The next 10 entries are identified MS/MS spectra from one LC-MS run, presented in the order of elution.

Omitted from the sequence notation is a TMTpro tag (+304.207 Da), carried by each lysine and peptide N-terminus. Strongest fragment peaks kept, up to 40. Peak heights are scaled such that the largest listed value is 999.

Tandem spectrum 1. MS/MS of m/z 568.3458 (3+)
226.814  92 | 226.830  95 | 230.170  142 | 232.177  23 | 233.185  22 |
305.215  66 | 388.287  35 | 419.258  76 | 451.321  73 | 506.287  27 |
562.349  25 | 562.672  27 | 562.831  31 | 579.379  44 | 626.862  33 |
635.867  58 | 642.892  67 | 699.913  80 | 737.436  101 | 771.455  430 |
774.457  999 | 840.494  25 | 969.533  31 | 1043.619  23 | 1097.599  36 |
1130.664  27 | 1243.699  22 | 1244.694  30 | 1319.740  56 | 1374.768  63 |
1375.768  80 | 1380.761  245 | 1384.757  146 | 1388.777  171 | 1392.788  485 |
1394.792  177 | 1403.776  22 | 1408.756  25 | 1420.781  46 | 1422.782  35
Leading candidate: NSGKEQK (prob. 90%)
Elemental formula: C55[13C]21H130N14[15N]6O22
Bond coverage: 4 of 6
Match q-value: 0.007
Observed mass: 1702.016 Da
Peak assignments: 305.215 is intact tag, 419.258 is b1, 451.321 is y1, 506.287 is b2, 562.349 is precursor-H2O+++, 562.672 is precursor-NH3+++, 562.831 is b5++, 579.379 is y2, 626.862 is b6++, 642.892 is y6++

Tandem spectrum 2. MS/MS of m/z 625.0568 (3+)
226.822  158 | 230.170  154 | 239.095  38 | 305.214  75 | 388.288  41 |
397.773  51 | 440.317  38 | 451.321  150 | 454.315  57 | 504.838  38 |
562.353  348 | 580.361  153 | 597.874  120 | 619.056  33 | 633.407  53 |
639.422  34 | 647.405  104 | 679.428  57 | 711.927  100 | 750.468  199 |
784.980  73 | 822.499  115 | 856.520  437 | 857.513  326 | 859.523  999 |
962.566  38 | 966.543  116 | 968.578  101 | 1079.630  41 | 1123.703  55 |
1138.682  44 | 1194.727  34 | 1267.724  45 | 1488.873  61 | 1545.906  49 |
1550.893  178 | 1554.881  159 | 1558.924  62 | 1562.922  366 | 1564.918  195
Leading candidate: GKITDAVEK (prob. 99%)
Elemental formula: C65[13C]21H148N14[15N]6O24
Bond coverage: 7 of 8
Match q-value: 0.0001
Observed mass: 1872.149 Da
Peak assignments: 305.214 is intact tag, 397.773 is b2++, 451.321 is y1, 454.315 is b3++, 504.838 is b4++, 562.353 is b5++, 580.361 is y2, 597.874 is b6++, 619.056 is precursor-H2O+++, 647.405 is b7++, 679.428 is y3, 711.927 is b8++, 750.468 is y4, 966.543 is y6, 1079.630 is y7, 1123.703 is b5, 1194.727 is b6

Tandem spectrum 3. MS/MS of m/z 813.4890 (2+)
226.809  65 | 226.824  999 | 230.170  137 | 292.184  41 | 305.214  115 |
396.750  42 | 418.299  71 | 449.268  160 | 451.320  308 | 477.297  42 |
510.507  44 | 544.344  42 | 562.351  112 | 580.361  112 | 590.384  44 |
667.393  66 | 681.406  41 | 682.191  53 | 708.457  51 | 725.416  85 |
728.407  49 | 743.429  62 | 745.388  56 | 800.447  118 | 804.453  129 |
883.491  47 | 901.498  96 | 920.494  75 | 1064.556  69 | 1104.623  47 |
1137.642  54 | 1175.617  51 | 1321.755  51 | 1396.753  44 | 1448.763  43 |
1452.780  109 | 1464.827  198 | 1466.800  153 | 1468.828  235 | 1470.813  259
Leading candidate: IATNSELAAK (prob. 90%)
Elemental formula: C59[13C]14H126N14[15N]4O22
Bond coverage: 6 of 9
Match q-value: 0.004
Observed mass: 1624.963 Da
Peak assignments: 305.214 is intact tag, 418.299 is b1, 451.320 is y1, 590.384 is b3, 920.494 is b6, 1104.623 is b8, 1137.642 is y8

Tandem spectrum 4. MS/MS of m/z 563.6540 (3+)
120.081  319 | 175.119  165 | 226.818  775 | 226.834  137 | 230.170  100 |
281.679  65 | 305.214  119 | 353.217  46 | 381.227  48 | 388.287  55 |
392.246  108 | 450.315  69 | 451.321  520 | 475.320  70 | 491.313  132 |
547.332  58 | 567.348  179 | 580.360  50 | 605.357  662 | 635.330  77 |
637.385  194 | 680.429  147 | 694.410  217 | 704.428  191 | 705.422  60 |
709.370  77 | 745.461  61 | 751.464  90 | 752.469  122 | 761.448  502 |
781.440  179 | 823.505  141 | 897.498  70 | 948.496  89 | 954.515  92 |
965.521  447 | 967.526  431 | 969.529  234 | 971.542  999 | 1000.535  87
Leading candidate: SVNVGFSGGEK (prob. 99%)
Elemental formula: C62[13C]14H123N15[15N]4O23
Bond coverage: 10 of 10
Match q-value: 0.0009
Observed mass: 1687.940 Da
Peak assignments: 120.081 is immonium F, 281.679 is y2-H2O++, 305.214 is intact tag, 392.246 is b1, 451.321 is y1, 491.313 is b2, 580.360 is y2, 605.357 is b3, 637.385 is y3, 694.410 is y4, 704.428 is b4, 761.448 is b5, 781.440 is y5, 967.526 is y7-H2O

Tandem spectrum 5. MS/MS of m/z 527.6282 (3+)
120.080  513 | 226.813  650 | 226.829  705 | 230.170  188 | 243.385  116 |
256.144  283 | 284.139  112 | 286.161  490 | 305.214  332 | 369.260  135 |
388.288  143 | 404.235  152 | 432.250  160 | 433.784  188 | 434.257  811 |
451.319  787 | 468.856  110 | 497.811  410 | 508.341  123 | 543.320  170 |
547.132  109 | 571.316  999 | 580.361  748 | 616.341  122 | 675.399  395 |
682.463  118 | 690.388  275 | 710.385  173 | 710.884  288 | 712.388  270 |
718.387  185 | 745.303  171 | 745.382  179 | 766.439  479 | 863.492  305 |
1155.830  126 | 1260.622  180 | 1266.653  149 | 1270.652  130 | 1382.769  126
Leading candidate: EHFPWEK (prob. 99%)
Elemental formula: C63[13C]14H111N13[15N]4O18
Bond coverage: 6 of 6
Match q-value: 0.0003
Observed mass: 1579.863 Da
Peak assignments: 120.080 is immonium F, 256.144 is internal PW-CO, 284.139 is internal PW, 286.161 is b2++, 305.214 is intact tag, 432.250 is y4++, 434.257 is b1, 451.319 is y1, 543.320 is a2, 571.316 is b2, 580.361 is y2, 690.388 is a3, 718.387 is b3, 766.439 is y3, 863.492 is y4

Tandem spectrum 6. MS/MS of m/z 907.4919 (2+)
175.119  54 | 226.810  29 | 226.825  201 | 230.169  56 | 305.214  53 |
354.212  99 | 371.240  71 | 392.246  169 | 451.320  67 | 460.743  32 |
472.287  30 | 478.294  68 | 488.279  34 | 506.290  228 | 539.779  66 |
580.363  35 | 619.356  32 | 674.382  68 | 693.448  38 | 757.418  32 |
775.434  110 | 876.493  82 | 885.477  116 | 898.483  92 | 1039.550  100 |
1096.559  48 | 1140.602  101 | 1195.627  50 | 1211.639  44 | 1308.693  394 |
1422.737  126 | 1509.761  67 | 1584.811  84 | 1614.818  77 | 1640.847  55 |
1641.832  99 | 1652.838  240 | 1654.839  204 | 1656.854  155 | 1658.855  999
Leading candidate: SNPATYTGVFTPVR (prob. 99%)
Elemental formula: C76[13C]7H129N19[15N]2O24
Bond coverage: 11 of 13
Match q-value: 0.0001
Observed mass: 1812.969 Da
Peak assignments: 175.119 is y1, 305.214 is intact tag, 354.212 is y3-NH3, 371.240 is y3, 392.246 is b1, 472.287 is y4, 478.294 is a2, 488.279 is b2-H2O, 506.290 is b2, 619.356 is y5, 674.382 is b4, 757.418 is b5-H2O, 775.434 is b5, 876.493 is y8, 898.483 is precursor-H2O++, 1096.559 is b8, 1140.602 is y10, 1195.627 is b9, 1211.639 is y11, 1308.693 is y12, 1422.737 is y13

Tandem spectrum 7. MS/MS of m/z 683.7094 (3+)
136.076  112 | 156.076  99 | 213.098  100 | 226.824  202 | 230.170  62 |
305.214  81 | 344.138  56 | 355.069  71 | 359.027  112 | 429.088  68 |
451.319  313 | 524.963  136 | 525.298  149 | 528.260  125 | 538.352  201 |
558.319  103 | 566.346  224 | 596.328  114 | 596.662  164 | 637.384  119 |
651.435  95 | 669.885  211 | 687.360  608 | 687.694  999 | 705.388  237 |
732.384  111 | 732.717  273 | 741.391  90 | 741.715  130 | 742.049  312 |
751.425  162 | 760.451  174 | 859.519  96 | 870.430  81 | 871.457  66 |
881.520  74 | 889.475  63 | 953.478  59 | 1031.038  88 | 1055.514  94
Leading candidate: M[Oxidation]AFAEQGITELSK (prob. 90%)
Elemental formula: C78[13C]14H151N17[15N]4O28S
Bond coverage: 7 of 12
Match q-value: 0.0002
Observed mass: 2048.106 Da
Peak assignments: 305.214 is intact tag, 451.319 is y1, 538.352 is y2, 651.435 is y3, 741.391 is b4, 870.430 is b5, 881.520 is y5, 1055.514 is b7

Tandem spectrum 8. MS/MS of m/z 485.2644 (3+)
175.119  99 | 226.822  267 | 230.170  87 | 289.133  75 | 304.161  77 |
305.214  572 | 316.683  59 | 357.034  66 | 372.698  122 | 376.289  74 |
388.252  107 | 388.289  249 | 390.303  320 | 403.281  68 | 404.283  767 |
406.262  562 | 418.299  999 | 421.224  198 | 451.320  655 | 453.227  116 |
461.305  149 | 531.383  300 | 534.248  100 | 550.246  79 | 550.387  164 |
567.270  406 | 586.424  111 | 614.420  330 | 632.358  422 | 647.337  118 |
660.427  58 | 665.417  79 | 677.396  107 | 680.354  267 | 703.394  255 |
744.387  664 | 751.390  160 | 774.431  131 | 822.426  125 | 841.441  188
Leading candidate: TPEAALNFMR (prob. 99%)
Elemental formula: C58[13C]7H105N15[15N]2O18S
Bond coverage: 7 of 9
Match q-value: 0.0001
Observed mass: 1452.771 Da
Peak assignments: 175.119 is y1, 289.133 is y2-NH3, 305.214 is intact tag, 406.262 is b1, 453.227 is y3, 550.246 is y4-NH3, 567.270 is y4, 632.358 is b3, 680.354 is y5, 703.394 is b4, 751.390 is y6, 774.431 is b5, 822.426 is y7
Another precursor seems to contribute: VPLPPLTEER [z=3] - 304.161 is y2, 534.248 is y4, 614.420 is b3, 647.337 is y5, 744.387 is y6, 841.441 is y7

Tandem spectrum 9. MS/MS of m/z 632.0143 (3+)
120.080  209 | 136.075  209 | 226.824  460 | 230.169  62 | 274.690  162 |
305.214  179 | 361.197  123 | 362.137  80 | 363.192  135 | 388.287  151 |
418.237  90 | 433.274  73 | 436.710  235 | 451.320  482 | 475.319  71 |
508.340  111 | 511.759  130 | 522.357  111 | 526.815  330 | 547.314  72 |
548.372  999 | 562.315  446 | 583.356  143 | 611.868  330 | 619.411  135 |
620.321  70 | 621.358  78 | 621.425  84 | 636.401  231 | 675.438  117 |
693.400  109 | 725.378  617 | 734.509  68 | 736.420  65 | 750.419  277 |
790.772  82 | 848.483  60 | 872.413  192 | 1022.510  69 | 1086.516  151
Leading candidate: GAEYM[Oxidation]VDFLPK (prob. 99%)
Elemental formula: C75[13C]14H138N14[15N]4O24S
Bond coverage: 7 of 10
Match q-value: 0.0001
Observed mass: 1893.021 Da
Peak assignments: 120.080 is immonium F, 136.075 is immonium Y, 274.690 is y2++, 305.214 is intact tag, 362.137 is internal M[Oxidation]VD, 433.274 is b2, 451.320 is y1, 548.372 is y2, 562.315 is b3, 725.378 is b4, 872.413 is b5, 1022.510 is b7-CH4SO, 1086.516 is b7

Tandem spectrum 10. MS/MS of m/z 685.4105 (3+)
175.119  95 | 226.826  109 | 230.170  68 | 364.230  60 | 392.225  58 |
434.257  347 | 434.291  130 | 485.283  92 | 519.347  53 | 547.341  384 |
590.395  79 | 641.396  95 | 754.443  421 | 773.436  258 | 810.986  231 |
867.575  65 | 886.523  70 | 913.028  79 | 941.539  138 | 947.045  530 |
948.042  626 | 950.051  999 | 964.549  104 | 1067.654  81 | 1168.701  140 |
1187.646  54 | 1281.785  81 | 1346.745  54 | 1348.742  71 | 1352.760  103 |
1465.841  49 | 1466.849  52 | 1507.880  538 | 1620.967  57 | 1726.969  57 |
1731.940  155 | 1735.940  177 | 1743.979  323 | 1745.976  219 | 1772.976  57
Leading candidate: ELPELTAEFIKR (prob. 99%)
Elemental formula: C82[13C]14H158N18[15N]4O26
Bond coverage: 7 of 11
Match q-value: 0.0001
Observed mass: 2053.210 Da
Peak assignments: 175.119 is y1, 434.257 is b1, 434.291 is y4++, 519.347 is a2, 547.341 is b2, 590.395 is y2-NH3, 641.396 is y8++, 754.443 is y10++, 773.436 is b4, 810.986 is y11++, 867.575 is y4, 886.523 is b5, 1067.654 is y6, 1168.701 is y7, 1187.646 is b8, 1281.785 is y8, 1507.880 is y10, 1620.967 is y11

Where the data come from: The digesting enzyme was trypsin. The peptides were measured on Orbitrap Fusion Lumos.